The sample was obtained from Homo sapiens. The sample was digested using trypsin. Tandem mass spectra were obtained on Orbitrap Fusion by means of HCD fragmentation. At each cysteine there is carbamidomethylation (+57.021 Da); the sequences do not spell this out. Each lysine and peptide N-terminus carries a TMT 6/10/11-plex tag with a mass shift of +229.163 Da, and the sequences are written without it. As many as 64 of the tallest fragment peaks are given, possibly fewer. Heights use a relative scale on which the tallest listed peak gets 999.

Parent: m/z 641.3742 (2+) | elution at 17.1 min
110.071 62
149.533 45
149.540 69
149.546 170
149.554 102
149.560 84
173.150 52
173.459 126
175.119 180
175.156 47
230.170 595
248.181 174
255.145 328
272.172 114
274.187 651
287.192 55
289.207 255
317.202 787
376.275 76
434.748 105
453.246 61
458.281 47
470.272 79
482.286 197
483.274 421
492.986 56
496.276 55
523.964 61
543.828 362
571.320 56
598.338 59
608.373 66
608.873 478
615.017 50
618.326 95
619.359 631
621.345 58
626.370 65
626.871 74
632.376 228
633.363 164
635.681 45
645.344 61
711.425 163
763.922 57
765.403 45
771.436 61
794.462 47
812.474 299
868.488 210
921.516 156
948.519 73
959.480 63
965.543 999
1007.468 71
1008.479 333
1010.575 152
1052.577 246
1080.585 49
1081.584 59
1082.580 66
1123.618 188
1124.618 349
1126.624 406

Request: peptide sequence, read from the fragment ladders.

Precursor m/z 641.3742, charge 2+, neutral mass 1280.734 Da.

The y series goes from the C-terminus, and its starting value is water plus a proton (19.018):
y1 175.119: +156.101 = R
y2 272.172: +97.053 = P
y4 470.272: +198.100 = a gap that may be P + T (this step gives no order)
y5 571.320: +101.048 = T
y7 771.436: +200.116 = a gap that may be L/I + S, or T + V (this step gives no order)
y8 868.488: +97.052 = P
y9 965.543: +97.055 = P
Subtract the last y ion from the whole peptide (MH+): 316.20 = S with the terminal +229.16

b ions: N-terminus first, starting mass one proton (1.007):
b1 317.202: +316.195 = S with the terminal +229.16
b(n) 598.338: +281.136 = a gap (residues unknown)
b(n) 711.425: +113.087 = L/I
b(n) 812.474: +101.049 = T
b(n) 1010.575: +198.101 = a gap that may be P + T (this step gives no order)
What remains between the final b ion and the whole peptide (MH+, less water)? 253.16 = a gap that may be P + R (this step gives no order)

Joining the ladders at b 598.338 and y 771.436: 87.03 = S

Together the steps give SPPSLT<gap 198.101>PR, with each open stretch written as its mass. Any L could be I.

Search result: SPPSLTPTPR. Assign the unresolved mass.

198.101 = PT (calculated 198.100)
Its calculated mass is 1280.729 Da, and the precursor gives 1280.734.

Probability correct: 0.99
Peak annotations: y1 (175.119); tag ion (230.170); y2-NH3 (255.145); y2 (272.172); a1 (289.207); b1 (317.202); y8 2+ (434.748); y4-NH3 (453.246); y4 (470.272); y9 2+ (483.274); int. PPSLT (496.276); y5 (571.320); b4 (598.338); b5 (711.425); y7 (771.436); b6-H2O (794.462); b6 (812.474); y8 (868.488); y9-NH3 (948.519); y9 (965.543); b8 (1010.575)